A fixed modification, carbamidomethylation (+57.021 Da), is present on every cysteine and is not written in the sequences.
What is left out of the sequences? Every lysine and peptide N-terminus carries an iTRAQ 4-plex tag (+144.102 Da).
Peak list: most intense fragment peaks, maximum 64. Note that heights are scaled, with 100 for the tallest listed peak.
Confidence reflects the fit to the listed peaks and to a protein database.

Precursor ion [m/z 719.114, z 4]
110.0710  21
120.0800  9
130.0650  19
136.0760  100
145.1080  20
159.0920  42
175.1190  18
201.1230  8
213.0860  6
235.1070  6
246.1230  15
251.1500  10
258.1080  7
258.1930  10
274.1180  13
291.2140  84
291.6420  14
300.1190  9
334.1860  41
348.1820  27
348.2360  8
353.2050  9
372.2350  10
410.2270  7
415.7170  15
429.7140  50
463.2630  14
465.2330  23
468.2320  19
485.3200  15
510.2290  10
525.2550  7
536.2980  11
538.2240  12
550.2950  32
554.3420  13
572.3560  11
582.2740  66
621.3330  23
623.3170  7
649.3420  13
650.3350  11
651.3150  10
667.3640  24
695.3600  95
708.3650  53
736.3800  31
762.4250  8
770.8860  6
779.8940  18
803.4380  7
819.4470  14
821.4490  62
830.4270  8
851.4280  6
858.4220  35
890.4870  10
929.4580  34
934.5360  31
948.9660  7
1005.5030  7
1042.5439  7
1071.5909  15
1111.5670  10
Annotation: y1 +K (291.2140), y3 +GD (463.2630), y4 +S (550.2950), y5 +A (621.3330), y6 +S (708.3650), y7 +L (821.4490), y8 +L (934.5360), y9 +H (1071.5909), y9++ (536.2980), y13++ (736.3800), y14++ +S (779.8940), b2 +AH (353.2050), b3 +D (468.2320), b4 +G (525.2550), b5 +G (582.2740), b5++ (291.6420), b6 +I (695.3600), b6++ (348.1820), b7 +Y (858.4220), b7++ (429.7140), b8 +A (929.4580), b8++ (465.2330), b9 +I (1042.5439), y7-H2O (803.4380), y14-H2O++ (770.8860), b10-H2O (1111.5670), a6 (667.3640), a7 (830.4270), internal IS (201.1230), internal PD (213.0860), internal YA (235.1070), internal SW-CO (246.1230), internal HL (251.1500), internal SW (274.1180), internal SPD (300.1190), internal PDSTH (538.2240), immonium H (110.0710), immonium Y (136.0760), immonium W (159.0920), tag ion (145.1080)
Peptide candidates: {"AHDGGIYAISWSPDSTHLLSASGDK": 0.99}
Modifications: only the fixed ones
Formula: C121[13C]6H193N33[15N]2O41
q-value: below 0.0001
Stretches of unproven order: A1-H2, S10-W11, P13-T16, G23-D24

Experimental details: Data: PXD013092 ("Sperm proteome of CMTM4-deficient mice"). Sample source (organism): Mus musculus. The protein sample was treated with trypsin for digestion. The instrument in this experiment was Q Exactive.